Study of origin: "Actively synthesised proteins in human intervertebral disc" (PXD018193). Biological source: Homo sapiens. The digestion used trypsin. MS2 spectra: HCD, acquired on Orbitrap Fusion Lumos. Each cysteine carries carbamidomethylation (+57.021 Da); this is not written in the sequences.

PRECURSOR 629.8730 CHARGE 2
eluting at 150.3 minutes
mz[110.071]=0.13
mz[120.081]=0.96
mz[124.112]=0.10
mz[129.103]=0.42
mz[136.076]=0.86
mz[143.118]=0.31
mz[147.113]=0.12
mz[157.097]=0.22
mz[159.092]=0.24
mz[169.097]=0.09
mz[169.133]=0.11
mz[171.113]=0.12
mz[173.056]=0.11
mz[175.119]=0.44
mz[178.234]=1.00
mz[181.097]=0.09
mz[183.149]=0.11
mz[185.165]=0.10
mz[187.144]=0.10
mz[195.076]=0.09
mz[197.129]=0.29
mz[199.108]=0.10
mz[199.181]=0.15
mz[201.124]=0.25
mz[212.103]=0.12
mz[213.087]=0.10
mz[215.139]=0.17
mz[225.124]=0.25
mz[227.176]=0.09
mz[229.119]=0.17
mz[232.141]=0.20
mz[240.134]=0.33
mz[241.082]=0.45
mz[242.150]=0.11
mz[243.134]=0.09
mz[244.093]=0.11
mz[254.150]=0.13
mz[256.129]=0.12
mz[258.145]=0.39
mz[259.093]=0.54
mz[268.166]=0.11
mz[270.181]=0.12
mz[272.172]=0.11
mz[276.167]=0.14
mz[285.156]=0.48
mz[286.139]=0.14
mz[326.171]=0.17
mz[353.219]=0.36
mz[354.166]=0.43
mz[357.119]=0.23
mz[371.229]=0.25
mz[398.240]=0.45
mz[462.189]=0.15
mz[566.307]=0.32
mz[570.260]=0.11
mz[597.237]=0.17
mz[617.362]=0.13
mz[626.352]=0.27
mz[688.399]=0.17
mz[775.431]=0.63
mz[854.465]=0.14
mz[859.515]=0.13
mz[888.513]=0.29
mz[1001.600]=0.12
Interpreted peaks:
175.119  y1 +R
276.167  y2 +T
617.362  y5 +LVE
688.399  y6 +A
775.431  y7 +S
888.513  y8 +L
1001.600  y9 +L
157.097  b1 +(carb)-I
258.145  b2 +T
371.229  b3 +L
240.134  b2-H2O
353.219  b3-H2O
129.103  a1
Candidates:
  (carb)-ITLLSALVETR, 80%